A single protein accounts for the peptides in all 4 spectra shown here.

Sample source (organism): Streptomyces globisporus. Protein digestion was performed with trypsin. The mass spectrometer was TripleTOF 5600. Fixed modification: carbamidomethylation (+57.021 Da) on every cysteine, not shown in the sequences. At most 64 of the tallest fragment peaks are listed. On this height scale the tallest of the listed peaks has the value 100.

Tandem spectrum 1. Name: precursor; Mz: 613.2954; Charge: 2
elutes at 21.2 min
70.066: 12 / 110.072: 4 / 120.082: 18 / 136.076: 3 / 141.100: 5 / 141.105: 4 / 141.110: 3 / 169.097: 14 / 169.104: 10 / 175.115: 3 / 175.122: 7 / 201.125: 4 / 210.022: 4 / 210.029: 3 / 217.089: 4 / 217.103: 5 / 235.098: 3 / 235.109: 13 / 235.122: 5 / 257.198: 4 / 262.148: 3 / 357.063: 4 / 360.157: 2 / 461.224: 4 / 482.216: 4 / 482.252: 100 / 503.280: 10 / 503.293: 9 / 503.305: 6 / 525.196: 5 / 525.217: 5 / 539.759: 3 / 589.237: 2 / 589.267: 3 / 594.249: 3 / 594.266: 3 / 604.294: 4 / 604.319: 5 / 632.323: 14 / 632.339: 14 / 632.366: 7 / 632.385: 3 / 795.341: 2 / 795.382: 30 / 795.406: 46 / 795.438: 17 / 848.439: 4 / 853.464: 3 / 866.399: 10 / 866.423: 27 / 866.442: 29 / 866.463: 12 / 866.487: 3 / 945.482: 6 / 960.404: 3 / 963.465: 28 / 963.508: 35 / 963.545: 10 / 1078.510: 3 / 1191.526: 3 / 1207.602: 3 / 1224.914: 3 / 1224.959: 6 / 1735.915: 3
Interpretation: FDPAYEQISR
Confidence in the match: near certain, 99%
Also possible: none in contention
Fragment annotation:
70.07  imm(P)
120.08  imm(F)
136.08  imm(Y)
169.10  int(PA)
175.12  y1
201.13  int(IS)
235.11  a2
262.15  y2
360.16  b3
482.25  y8^2
503.29  y4
539.76  y9^2
589.27  int(PAYEQ)
594.25  b5
604.29  parent-18^2
632.34  y5
795.41  y6
848.44  y7-18
866.44  y7
945.48  y8-18
963.51  y8
1078.51  y9

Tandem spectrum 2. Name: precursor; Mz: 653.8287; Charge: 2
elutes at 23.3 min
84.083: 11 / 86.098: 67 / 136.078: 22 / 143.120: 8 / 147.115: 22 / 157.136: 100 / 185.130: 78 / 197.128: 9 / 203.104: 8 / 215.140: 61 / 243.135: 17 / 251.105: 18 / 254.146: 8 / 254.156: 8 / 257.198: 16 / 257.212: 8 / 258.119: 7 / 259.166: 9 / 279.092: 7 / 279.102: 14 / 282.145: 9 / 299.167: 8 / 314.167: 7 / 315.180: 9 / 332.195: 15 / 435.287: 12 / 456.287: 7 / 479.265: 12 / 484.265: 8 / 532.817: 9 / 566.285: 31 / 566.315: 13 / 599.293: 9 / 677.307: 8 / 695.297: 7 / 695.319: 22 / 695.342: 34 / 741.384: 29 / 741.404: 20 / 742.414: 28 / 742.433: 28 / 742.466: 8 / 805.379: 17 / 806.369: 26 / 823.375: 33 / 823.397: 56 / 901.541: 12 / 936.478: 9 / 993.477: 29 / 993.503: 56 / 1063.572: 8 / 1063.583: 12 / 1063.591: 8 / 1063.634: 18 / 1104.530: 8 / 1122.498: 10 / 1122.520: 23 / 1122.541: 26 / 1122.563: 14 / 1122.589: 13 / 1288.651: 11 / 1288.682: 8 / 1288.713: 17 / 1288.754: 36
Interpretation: ALEGIQESFNAK
Confidence in the match: near certain, 99%
Also possible: none in contention
Fragment annotation:
86.10  imm(L/I)
147.12  y1
157.14  a2
185.13  b2
215.14  int(LE-28)
243.14  int(LE)
314.17  b3
332.20  y3
479.27  y4
566.29  y5
695.34  y6
741.38  b7
805.38  y7-18
806.37  y7-17
823.40  y7
936.48  y8
993.50  y9
1104.53  y10-18
1122.54  y10

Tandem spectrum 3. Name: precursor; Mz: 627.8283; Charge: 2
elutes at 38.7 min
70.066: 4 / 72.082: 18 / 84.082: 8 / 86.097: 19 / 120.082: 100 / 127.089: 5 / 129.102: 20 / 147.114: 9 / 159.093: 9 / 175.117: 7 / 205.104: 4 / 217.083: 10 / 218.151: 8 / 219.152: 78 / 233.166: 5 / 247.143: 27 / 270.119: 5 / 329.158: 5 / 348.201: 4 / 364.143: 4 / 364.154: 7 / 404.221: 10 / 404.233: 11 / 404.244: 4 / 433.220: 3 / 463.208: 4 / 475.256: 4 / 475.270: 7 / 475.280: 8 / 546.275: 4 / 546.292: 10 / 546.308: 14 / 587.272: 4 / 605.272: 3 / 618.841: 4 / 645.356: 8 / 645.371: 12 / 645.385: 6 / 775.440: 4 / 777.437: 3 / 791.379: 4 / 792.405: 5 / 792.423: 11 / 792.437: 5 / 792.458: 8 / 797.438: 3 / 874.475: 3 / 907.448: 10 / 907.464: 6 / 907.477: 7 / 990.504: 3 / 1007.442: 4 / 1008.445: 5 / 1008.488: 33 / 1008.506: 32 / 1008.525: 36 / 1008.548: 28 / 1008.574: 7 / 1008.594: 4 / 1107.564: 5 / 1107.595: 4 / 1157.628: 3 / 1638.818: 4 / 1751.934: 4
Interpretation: FVTDFVAAWAK
Confidence in the match: near certain, 99%
Also possible: none in contention
Fragment annotation:
72.08  imm(V)
84.08  imm(K-17)
120.08  imm(F)
129.10  y1-18
147.11  y1
159.09  imm(W)
217.08  int(TD)
218.15  y2
219.15  a2
247.14  b2
364.15  int(TDF)
404.23  y3
475.27  y4
546.31  y5
645.37  y6
792.44  y7
907.46  y8
990.50  y9-18
1008.51  y9
1107.60  y10

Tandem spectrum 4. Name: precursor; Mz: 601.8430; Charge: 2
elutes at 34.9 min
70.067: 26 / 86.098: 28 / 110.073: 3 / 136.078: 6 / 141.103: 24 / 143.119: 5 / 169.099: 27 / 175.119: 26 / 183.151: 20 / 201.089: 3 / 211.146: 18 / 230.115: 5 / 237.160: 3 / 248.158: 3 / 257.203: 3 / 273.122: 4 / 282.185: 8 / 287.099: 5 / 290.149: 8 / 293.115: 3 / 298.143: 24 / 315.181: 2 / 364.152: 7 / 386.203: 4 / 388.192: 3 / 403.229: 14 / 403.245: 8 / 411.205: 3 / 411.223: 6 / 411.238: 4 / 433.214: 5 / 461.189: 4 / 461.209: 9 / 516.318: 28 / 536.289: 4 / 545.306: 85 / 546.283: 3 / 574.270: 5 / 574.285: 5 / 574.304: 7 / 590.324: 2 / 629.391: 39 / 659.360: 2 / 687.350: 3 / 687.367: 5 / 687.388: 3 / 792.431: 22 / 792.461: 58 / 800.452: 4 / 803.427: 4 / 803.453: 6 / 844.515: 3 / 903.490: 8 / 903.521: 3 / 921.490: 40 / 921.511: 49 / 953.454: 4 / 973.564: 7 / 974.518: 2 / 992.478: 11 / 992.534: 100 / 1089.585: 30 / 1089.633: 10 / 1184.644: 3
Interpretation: LPAEYLLLDR
Confidence in the match: near certain, 99%
Also possible: none in contention
Fragment annotation:
70.07  imm(P)
86.10  imm(L/I)
136.08  imm(Y)
175.12  y1
183.15  a2
211.15  b2
273.12  y2-17
282.19  b3
290.15  y2
293.12  int(EY)
364.15  int(AEY)
386.20  y3-17
403.23  y3
411.22  b4
516.32  y4
536.29  y9-18^2
545.31  y9^2
574.29  b5
629.39  y5
687.37  b6
792.46  y6
800.45  b7
903.49  y7-18
921.51  y7
974.52  y8-18
992.53  y8
1089.59  y9

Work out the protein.
Catalase-peroxidase (katG, A0ABM9H6E3).

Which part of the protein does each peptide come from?
FDPAYEQISR (400-409), ALEGIQESFNAK (533-544), LPAEYLLLDR (615-624), FVTDFVAAWAK (731-741).

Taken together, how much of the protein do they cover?
Coverage: 43 of 751 residues, 6%.